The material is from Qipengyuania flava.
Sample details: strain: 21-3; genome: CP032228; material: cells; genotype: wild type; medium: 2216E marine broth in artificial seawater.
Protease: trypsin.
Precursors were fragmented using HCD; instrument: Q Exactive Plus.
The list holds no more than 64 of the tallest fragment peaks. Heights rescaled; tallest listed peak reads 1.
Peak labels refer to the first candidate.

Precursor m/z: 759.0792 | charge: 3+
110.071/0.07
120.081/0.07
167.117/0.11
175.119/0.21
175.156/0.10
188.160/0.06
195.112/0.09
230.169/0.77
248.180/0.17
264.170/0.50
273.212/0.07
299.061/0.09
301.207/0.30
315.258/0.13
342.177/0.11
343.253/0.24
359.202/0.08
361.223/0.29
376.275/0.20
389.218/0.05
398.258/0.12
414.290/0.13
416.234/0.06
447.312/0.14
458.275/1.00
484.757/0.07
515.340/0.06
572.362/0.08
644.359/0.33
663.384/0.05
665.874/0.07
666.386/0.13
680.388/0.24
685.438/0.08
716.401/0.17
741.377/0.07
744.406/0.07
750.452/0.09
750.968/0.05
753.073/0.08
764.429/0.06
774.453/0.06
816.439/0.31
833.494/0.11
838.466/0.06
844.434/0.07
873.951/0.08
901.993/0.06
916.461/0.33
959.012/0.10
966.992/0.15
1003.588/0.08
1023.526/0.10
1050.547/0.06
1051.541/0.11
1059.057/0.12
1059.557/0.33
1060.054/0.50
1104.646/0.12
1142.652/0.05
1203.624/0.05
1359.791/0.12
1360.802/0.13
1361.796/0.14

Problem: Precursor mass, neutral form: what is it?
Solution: 2274.216 Da, found by subtracting 1.00728 from the m/z and multiplying the difference by 3.

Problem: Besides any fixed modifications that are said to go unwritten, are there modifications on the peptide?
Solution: Yes, it is modified: a TMT 6/10/11-plex tag on the N-terminus and a TMT 6/10/11-plex tag on K8.

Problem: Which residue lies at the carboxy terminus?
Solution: Arginine, written R.

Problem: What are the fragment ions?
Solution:
y1+ 175.119
y3+ 359.202
y8+ 916.461
y10++ 665.874
y11++ 716.401
y13++ 816.439
y14++ 873.951
y15++ 966.992
b1+ 343.253
b3+ 644.359
b5+ 844.434
b8++ 680.388
b10++ 764.429
b12++ 901.993
b13++ 959.012
y3-NH3+ 342.177
a1+ 315.258
p-H2O+++ 753.073
Imm-F 120.081
whole tag 230.169

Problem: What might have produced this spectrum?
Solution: (tmt)-LWDAETGK(tmt)PAFQNPSR (very strong)